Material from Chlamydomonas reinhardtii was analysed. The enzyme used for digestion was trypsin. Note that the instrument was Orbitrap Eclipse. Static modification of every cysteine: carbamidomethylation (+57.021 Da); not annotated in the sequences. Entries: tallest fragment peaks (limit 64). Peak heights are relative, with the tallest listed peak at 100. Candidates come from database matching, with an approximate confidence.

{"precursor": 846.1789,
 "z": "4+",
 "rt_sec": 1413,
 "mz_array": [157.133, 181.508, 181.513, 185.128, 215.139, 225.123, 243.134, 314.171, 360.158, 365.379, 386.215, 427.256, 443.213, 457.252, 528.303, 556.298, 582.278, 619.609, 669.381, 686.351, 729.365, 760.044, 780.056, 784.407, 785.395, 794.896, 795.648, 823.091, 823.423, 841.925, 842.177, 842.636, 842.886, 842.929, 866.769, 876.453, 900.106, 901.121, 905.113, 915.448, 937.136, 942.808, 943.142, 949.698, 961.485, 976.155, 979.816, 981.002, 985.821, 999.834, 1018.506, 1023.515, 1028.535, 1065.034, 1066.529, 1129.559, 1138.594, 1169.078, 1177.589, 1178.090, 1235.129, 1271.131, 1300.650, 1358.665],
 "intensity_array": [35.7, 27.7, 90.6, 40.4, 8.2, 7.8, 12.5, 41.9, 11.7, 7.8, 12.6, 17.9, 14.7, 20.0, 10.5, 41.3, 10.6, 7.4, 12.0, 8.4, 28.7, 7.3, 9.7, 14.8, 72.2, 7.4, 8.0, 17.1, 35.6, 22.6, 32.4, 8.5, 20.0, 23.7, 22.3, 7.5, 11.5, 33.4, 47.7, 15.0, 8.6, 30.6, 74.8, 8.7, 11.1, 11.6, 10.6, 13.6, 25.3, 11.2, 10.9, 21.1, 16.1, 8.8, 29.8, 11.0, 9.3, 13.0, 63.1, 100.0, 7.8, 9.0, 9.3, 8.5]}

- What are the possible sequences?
  ALELELDMLPQGQQARPHESPQALGNTAGPGR 99%

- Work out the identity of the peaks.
  a2	157.133
b2	185.128
LE-28 internal	215.139
LE-18 internal	225.123
LE internal	243.134
b3	314.171
LDM internal	360.158
y4	386.215
b4	427.256
y5	457.252
a5	528.303
b5	556.298
b6	669.381
y8	729.365
b7	784.407
y23^3+	785.395
y16^2+	794.896
y24^3+	823.091
y24^3+ iso1	823.423
precursor-17^4+	841.925
precursor-17^4+ iso1	842.177
y25^3+	866.769
y26^3+	905.113
b8	915.448
y27^3+	942.808
y27^3+ iso1	943.142
y28^3+	985.821
b29^3+	1018.506
y29^3+	1023.515
b9	1028.535
y21^2+	1065.034
y30^3+	1066.529
y12	1138.594
y23-17^2+	1169.078
y23^2+	1177.589
y23^2+ iso1	1178.090

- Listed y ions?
  y4, y5, y8, y12, y16, y21, y23, y24, y25, y26, y27, y28, y29 and y30.